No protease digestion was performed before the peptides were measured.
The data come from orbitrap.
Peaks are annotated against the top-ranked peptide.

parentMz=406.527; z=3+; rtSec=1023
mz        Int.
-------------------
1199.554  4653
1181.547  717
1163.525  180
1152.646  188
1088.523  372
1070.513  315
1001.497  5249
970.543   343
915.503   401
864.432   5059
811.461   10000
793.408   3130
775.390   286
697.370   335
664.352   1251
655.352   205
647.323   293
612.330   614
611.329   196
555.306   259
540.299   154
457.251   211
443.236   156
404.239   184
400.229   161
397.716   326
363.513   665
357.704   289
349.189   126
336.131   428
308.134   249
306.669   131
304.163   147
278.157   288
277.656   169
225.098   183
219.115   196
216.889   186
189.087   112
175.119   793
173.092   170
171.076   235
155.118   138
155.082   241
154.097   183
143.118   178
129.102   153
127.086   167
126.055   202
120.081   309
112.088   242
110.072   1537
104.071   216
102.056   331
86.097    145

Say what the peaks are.
1001.497 = y8, 864.432 = y7, 793.408 = y6, 110.072 = imm. H, 664.352 = y5, 175.119 = y1, 363.513 = y9 3+, 336.131 = b3-H2O, 1088.523 = y9, 102.056 = a1, 1070.513 = y9-H2O, 120.081 = imm. F, 647.323 = y5-NH3, 775.390 = y6-H2O, 112.088 = imm. R-NH3, 225.098 = SH internal, 443.236 = y3-NH3, 304.163 = y2, 189.087 = a2

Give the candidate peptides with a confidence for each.
1. ESHAEGFRER | 99%